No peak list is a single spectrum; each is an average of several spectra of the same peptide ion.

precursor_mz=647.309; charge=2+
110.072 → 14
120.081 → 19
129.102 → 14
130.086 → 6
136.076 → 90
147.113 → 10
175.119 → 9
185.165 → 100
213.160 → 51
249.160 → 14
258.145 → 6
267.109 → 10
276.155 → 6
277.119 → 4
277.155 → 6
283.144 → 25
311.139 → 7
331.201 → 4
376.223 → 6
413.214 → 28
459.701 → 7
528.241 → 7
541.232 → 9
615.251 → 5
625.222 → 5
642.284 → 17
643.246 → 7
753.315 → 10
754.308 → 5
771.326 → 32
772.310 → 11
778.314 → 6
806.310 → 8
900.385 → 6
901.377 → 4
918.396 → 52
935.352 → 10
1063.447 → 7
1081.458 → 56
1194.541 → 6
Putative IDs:
1. VLYFENDHEK - 0.99
Modified residues: none | Calculated monoisotopic mass: 1292.6037 Da | Matched intensity: 91% | Source protein: 4-alpha-glucanotransferase (malQ, P15977) | Location: 519-528 | Organism: Escherichia coli | Residues whose order the peaks leave open: none
Interpreted peaks: 185.165 = a2; 136.076 = imm Y; 1081.458 = y8; 918.396 = y7; 213.160 = b2; 771.326 = y6; 413.214 = y3; 283.144 = YF-CO internal; 120.081 = imm F; 642.284 = y5; 249.160 = LY-CO internal; 129.102 = y1-H2O; 110.072 = imm H; 753.315 = y6-H2O; 267.109 = HE internal; 147.113 = y1; 541.232 = y8²⁺; 528.241 = y4; 1063.447 = y8-H2O; 311.139 = YF internal; 459.701 = y7²⁺; 130.086 = y1-NH3; 258.145 = y2-H2O; 1194.541 = y9; 277.155 = LY internal; 900.385 = y7-H2O; 276.155 = y2; 376.223 = b3; 754.308 = y6-NH3; 901.377 = y7-NH3; 277.119 = FE internal

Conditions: The sample analysed here came from Escherichia coli. The data were collected using HCD fragmentation.